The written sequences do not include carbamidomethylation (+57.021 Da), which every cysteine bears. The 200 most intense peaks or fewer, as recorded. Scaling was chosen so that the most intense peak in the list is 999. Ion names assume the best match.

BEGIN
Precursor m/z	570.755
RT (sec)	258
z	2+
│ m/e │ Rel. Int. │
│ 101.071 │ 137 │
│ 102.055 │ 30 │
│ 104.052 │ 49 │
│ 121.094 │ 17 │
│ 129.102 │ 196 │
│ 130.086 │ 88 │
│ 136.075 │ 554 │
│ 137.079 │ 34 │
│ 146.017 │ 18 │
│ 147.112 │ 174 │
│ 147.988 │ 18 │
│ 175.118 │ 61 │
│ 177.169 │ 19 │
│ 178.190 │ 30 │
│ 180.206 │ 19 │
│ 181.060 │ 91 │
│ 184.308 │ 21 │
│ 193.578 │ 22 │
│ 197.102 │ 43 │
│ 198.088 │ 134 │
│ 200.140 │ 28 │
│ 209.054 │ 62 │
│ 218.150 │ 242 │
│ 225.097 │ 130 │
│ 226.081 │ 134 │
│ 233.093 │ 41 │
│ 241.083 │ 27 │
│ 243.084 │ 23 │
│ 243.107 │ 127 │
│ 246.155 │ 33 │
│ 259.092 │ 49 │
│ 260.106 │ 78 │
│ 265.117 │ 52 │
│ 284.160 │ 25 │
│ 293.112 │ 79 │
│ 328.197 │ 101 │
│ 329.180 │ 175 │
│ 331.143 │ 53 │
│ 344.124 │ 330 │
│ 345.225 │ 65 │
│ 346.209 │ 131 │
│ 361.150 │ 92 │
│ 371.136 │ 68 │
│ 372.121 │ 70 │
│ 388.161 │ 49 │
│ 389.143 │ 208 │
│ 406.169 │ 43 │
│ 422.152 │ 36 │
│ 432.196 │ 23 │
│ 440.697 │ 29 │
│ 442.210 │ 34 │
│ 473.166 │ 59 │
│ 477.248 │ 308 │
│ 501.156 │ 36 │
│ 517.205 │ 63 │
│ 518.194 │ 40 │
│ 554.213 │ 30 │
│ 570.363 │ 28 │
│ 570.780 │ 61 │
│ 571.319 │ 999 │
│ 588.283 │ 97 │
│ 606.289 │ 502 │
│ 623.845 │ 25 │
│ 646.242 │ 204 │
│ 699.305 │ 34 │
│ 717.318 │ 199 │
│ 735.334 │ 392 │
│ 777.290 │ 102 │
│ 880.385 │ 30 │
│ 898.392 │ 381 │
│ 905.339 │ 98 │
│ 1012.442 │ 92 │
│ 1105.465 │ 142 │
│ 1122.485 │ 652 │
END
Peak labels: 147.11 [y1 +K], 218.15 [y2 +A], 346.21 [y3 +Q], 477.25 [y4 +M], 606.29 [y5 +E], 735.33 [y6 +E], 898.39 [y7 +Y], 1012.44 [y8 +N], 243.11 [b2 +QN], 406.17 [b3 +Y], 129.10 [y1-18], 130.09 [y1-17], 200.14 [y2-18], 328.20 [y3-18], 329.18 [y3-17], 588.28 [y5-18], 717.32 [y6-18], 880.39 [y7-18], 440.70 [y7-18^2], 225.10 [b2-18], 226.08 [b2-17], 388.16 [b3-18], 389.14 [b3-17], 517.21 [b4-18], 518.19 [b4-17], 646.24 [b5-18], 777.29 [b6-18], 905.34 [b7-18], 101.07 [a1], 241.08 [int(EE-18)], 259.09 [int(EE)], 260.11 [int(MQ)], 265.12 [int(YE-28)], 293.11 [int(YE)], 331.14 [int(MQA)], 422.15 [int(YEE)], 102.06 [immonium E], 104.05 [immonium M], 136.08 [immonium Y], 137.08 [immonium Y 13C]
Candidates, best first:
1. QNYEEMQAK: confident
PTMs: none; Theoretical neutral mass: 1139.4917 Da; Share of listed intensity explained: 62%; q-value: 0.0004; Order taken from the database: none

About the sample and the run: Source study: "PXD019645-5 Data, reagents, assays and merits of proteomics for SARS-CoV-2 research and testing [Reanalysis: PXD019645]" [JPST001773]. Proteins were digested with trypsin. Acquired on Orbitrap Fusion Lumos.